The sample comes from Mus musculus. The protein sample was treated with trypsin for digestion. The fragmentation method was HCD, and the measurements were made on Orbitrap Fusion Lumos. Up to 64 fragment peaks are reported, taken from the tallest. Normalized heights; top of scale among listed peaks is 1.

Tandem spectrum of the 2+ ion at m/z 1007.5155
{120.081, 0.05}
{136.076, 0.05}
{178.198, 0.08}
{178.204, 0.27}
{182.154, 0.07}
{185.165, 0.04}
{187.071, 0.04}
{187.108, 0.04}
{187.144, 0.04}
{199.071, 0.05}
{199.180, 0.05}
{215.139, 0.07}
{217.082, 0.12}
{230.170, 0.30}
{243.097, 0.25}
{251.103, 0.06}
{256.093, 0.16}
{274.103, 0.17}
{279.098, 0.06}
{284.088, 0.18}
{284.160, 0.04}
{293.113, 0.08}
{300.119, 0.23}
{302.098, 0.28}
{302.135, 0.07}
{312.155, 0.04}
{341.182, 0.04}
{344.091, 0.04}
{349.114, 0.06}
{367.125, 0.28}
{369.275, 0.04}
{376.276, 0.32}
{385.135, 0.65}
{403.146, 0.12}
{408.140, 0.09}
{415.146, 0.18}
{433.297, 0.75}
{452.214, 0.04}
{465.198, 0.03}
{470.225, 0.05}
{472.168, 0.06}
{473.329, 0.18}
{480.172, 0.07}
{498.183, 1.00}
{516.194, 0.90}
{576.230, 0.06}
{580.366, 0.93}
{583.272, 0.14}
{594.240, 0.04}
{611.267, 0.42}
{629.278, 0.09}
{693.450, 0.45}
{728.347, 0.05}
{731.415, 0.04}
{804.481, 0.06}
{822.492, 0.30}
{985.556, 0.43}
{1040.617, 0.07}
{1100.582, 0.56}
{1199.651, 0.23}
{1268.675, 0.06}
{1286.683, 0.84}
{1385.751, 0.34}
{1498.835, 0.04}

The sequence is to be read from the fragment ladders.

With m/z 1007.5155 and charge 2+, the precursor has a neutral mass of 2013.016 Da.

Starting from water plus a proton (19.018), the y series reads from the C-terminus:
y1 376.276: +357.258 = K(+229.16)
y2 433.297: +57.021 = G
y3 580.366: +147.069 = F
y4 693.450: +113.084 = L/I
y5 822.492: +129.042 = E
y6 985.556: +163.064 = Y
y7 1100.582: +115.026 = D
y8 1199.651: +99.069 = V
y9 1286.683: +87.032 = S
y10 1385.751: +99.068 = V
y11 1498.835: +113.084 = L/I
Subtract the last y ion from the whole peptide (MH+): 515.19 = a gap (residues unknown)

b ladder as read from the N-terminus, with a proton (1.007) as the base:
b2 243.097: +242.090 = possibly N + Q
b3 300.119: +57.022 = G
b4 415.146: +115.027 = D
b5 516.194: +101.048 = T
b6 629.278: +113.084 = L/I
b7 728.347: +99.069 = V

Together the steps give {242.090}GDTLVSVDYELFGK(+229.16), with each open stretch written as its mass. L is written for L/I.

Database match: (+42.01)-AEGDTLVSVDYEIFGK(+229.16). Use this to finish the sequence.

Gap 242.090 -> (+42.01)-AE (242.090)
Total: 2013.015 Da calculated, 2013.016 Da from the precursor.

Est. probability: 99%
Ion assignments:
y1: 376.276
y2: 433.297
y3: 580.366
y4: 693.450
y5: 822.492
y6: 985.556
y7: 1100.582
y8: 1199.651
y9: 1286.683
y10: 1385.751
y11: 1498.835
b2: 243.097
b3: 300.119
b4: 415.146
b5: 516.194
b6: 629.278
b7: 728.347
y5-H2O: 804.481
y9-H2O: 1268.675
b5-H2O: 498.183
b6-H2O: 611.267
internal-EG: 187.071
internal-VS: 187.108
internal-TL-CO: 187.144
internal-DT-H2O: 199.071
internal-TL: 215.139
internal-DT: 217.082
internal-DY-CO: 251.103
internal-GDT-H2O: 256.093
internal-GDT: 274.103
internal-DY: 279.098
internal-EGD-H2O: 284.088
internal-YE: 293.113
internal-EGD: 302.098
internal-SVD: 302.135
internal-EGDT: 403.146
internal-DYE: 408.140
internal-SVDY: 465.198
imm(F): 120.081
imm(Y): 136.076
tag ion: 230.170